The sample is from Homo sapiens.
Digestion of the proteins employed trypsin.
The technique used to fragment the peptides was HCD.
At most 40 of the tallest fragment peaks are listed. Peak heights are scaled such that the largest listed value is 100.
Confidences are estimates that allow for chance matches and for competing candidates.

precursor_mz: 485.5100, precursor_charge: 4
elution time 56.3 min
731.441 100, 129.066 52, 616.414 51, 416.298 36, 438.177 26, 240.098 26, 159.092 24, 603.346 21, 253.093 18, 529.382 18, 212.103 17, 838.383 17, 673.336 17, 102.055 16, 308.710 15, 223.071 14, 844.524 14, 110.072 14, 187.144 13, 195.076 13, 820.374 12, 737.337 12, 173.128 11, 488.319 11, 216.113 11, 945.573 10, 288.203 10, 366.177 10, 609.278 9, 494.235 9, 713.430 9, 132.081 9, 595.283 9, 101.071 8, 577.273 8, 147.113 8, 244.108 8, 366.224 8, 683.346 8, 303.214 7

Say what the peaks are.
y1 147.11; y2 303.21; y3 416.30; y4 529.38; y5 616.41; y5²⁺ 308.71; y6 731.44; y6²⁺ 366.22; y7 844.52; y8 945.57; y6-H2O 713.43; b2-H2O 240.10; a1 102.06; int. GW-CO 216.11; int. GW 244.11; int. DH 253.09; int. DHI 366.18; int. DHIQ 494.24; immonium Q 101.07; immonium H 110.07; immonium W 159.09

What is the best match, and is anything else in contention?
EQGWDHIQTIDSLLRK (90%)

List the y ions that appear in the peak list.
y1, y2, y3, y4, y5, y6, y7 and y8.

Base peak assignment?
The peak at m/z 731.441 is assigned to y6, which represents the last 6 residues (DSLLRK), charge 1+.